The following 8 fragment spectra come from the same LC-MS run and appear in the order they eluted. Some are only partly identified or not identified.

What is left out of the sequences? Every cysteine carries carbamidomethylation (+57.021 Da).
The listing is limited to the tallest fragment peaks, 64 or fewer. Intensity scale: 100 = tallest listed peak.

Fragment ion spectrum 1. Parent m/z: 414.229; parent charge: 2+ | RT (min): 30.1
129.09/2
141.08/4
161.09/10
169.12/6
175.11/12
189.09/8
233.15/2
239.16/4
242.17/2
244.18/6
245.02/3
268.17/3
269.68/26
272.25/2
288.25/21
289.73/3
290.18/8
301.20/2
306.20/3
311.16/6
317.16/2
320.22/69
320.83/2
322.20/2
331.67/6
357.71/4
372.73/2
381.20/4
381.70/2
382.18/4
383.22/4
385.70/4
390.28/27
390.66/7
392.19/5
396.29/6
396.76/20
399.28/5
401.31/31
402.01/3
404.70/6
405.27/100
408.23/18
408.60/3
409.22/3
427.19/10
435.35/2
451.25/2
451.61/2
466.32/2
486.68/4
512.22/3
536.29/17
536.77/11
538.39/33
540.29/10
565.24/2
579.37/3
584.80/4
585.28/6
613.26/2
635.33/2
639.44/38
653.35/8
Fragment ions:
mz,ion
175.11,y1
288.25,y2
401.31,y3
538.39,y4
269.68,y4++
639.44,y5
320.22,y5++
189.09,b2
290.18,b3
427.19,b4
540.29,b5
653.35,b6
635.33,b6-H2O
161.09,a2
405.27,parent-H2O++
Proposed peptide: GMTHILR
Confidence: 0.99
Molecular formula: C35H62N12O9S
Intensity explained: 61%

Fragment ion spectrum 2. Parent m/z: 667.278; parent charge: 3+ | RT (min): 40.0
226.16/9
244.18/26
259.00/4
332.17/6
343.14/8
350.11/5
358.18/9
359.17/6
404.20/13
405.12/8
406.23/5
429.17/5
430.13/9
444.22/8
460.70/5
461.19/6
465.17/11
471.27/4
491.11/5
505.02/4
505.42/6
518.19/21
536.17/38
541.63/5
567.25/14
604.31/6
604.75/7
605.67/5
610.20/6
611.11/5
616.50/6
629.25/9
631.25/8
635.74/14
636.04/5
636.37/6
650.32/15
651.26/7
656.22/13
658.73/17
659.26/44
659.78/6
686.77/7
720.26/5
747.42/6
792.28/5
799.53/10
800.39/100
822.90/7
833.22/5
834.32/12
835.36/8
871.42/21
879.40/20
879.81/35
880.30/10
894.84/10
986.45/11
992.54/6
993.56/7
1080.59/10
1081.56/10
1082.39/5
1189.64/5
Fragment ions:
mz,ion
358.18,y3
471.27,y4
631.25,y5
993.56,y8
1080.59,y9
604.75,y10++
404.20,b3
629.25,b5
792.28,b6
460.70,b7++
226.16,b2-H2O or y2-H2O
244.18,y2 or b2
Proposed peptide: DKCPQYQSCSDCLNPK
Confidence: 0.90
Molecular formula: C80H126N24O30S3
Intensity explained: 15%

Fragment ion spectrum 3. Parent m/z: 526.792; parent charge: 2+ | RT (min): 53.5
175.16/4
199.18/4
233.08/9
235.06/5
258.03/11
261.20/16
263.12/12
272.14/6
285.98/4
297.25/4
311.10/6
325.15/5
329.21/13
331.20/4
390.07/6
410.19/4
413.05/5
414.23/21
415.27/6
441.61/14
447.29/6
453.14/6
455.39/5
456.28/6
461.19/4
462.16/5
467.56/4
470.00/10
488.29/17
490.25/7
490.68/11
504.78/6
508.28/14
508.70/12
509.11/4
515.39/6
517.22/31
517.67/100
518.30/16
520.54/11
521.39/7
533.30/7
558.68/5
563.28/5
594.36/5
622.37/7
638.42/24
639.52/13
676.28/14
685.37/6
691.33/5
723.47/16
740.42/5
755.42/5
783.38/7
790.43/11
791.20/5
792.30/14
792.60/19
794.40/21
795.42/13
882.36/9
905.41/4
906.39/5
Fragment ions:
mz,ion
261.20,y2
622.37,y5
723.47,y6
794.40,y7
447.29,y8++
258.03,b3
329.21,b4
905.41,b9
311.10,b4-H2O
517.67,parent-H2O++
795.42,y7 isotope
Proposed peptide: TGVATTFINK at M+1
Confidence: 0.99
Molecular formula: C47H78N12O15
Intensity explained: 32%

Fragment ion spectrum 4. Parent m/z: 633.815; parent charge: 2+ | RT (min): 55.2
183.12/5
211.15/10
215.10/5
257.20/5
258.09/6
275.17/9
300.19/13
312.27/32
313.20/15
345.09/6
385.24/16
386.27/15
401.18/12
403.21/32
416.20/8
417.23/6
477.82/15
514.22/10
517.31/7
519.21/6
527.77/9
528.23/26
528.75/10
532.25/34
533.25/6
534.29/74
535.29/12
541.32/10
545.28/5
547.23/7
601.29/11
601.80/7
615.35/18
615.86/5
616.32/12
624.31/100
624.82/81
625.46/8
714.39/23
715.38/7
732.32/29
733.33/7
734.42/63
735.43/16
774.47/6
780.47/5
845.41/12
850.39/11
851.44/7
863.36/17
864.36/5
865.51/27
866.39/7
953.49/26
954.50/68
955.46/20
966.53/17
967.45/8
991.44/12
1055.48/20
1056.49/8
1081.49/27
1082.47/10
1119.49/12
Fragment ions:
mz,ion
275.17,y2
403.21,y3
534.29,y4
734.42,y6
865.51,y7
966.53,y8
1081.49,y9
541.32,y9++
300.19,b3
401.18,b4
532.25,b5
732.32,b7
863.36,b8
991.44,b9
1119.49,b10
257.20,y2-H2O
258.09,y2-NH3
385.24,y3-H2O
517.31,y4-NH3
514.22,b5-H2O
714.39,b7-H2O
845.41,b8-H2O
615.35,b6-H2O or y5-H2O
624.31,parent-H2O++
533.25,b5 isotope
535.29,y4 isotope
733.33,b7 isotope
735.43,y6 isotope
864.36,b8 isotope
866.39,y7 isotope
967.45,y8 isotope
1082.47,y9 isotope
Proposed peptide: LADTMTVMQQK at M+1
Confidence: 0.99
Molecular formula: C52H92N14O18S2
Intensity explained: 58%

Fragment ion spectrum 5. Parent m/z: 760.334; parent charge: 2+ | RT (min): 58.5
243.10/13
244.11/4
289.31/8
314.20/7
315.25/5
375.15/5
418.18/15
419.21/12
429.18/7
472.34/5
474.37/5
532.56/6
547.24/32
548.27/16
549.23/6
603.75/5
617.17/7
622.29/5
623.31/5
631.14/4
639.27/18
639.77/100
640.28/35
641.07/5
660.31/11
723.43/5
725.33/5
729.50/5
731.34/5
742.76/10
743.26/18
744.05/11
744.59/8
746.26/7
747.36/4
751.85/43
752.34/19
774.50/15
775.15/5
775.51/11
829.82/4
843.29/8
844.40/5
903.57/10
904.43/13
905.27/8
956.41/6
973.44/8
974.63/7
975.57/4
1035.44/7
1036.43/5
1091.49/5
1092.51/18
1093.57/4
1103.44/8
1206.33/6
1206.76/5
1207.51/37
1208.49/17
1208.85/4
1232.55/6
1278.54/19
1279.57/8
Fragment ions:
mz,ion
289.31,y2
418.18,y3
547.24,y4
660.31,y5
774.50,y6
903.57,y7
1091.49,y9
603.75,y10++
639.77,y11++
243.10,b2
314.20,b3
429.18,b4
617.17,b6
746.26,b7
973.44,b9
843.29,b8-NH3
956.41,b9-NH3
747.36,b7 isotope
844.40,b8-NH3 isotope
Proposed peptide: LEAN[Deamidated]GMENIEENR
Confidence: 0.80

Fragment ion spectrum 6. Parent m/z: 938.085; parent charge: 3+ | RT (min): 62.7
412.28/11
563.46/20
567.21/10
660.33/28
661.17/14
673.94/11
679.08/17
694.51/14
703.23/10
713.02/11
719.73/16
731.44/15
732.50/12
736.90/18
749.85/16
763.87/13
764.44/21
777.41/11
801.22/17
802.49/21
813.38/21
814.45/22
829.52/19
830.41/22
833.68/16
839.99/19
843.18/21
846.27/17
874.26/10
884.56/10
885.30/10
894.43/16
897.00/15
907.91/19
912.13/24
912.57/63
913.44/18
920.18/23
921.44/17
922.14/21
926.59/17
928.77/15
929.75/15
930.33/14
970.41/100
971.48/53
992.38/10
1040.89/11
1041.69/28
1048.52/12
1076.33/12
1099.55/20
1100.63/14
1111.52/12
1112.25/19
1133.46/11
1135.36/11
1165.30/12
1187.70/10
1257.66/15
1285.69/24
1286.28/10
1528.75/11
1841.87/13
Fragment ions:
mz,ion
660.33,y6
731.44,y7
802.49,y8
970.41,y10
1099.55,y11
1285.69,y13
679.08,y14++
813.38,b8
912.57,b9
1111.52,b11
763.87,b16++
1841.87,b19
921.44,b19++
567.21,b6-H2O
894.43,b9-H2O
661.17,y6 isotope
913.44,b9 isotope
971.48,y10 isotope
1100.63,y11 isotope
Proposed peptide: QAQAEGEVVQADATGADAEPAAADGPEDK at M+1
Confidence: 0.90
Molecular formula: C114H179N33O50
Intensity explained: 42%

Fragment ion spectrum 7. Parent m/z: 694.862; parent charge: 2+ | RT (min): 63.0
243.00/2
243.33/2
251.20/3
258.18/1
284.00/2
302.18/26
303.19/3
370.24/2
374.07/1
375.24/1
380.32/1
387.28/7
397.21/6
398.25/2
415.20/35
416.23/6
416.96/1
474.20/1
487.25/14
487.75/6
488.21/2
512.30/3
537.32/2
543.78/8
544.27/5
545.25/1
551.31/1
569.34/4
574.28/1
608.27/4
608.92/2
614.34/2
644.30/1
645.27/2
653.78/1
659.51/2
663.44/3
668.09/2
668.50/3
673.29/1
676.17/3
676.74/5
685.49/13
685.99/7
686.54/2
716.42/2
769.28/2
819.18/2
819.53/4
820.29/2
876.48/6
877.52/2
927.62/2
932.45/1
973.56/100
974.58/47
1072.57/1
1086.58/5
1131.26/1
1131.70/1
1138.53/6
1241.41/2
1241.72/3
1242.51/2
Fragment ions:
mz,ion
537.32,y4
819.53,y8
876.48,y9
973.56,y10
487.25,y10++
1086.58,y11
543.78,y11++
302.18,b3
415.20,b4
512.30,b5
569.34,b6
1241.72,b13
397.21,b4-H2O
387.28,a4
685.49,parent-H2O++
416.23,b4 isotope
877.52,y9 isotope
974.58,y10 isotope
Proposed peptide: TAELPGPGGAYQVK at M+1
Confidence: 0.99
Molecular formula: C62H98N16O20
Intensity explained: 74%

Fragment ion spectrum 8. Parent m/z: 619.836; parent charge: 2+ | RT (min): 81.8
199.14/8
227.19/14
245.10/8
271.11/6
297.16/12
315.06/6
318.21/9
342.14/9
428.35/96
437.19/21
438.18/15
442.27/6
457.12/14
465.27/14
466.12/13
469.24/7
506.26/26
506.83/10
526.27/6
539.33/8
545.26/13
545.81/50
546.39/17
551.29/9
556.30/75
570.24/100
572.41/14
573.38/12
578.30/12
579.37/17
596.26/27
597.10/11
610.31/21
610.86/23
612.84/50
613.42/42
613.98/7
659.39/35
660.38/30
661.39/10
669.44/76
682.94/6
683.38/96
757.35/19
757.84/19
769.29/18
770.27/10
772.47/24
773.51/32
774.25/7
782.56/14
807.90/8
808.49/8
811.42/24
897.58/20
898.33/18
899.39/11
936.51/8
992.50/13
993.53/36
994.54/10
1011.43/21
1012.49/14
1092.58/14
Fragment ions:
mz,ion
428.35,y4
556.30,y5
669.44,y6
782.56,y7
897.58,y8
271.11,b3
342.14,b4
457.12,b5
570.24,b6
683.38,b7
811.42,b8
1092.58,b11
539.33,y5-NH3
610.86,parent-H2O++
Proposed peptide: [Formyl]-NAGADIIQPIAK
Confidence: 0.85
Molecular formula: C54H91N15O18
Intensity explained: 41%

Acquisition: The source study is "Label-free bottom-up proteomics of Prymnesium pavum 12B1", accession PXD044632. Sampled organism(s): Prymnesium parvum. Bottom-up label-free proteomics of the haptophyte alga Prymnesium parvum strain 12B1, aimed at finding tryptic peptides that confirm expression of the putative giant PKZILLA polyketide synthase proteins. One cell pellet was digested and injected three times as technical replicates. Recorded for this sample: strain: 12B1; material: lyophilized cell pellet; extract: tryptic peptides (urea/SDS lysate). Digestion was done with trypsin. Data were collected with CID fragmentation on Orbitrap Fusion. Fragment m/z values are accurate only to about 0.5.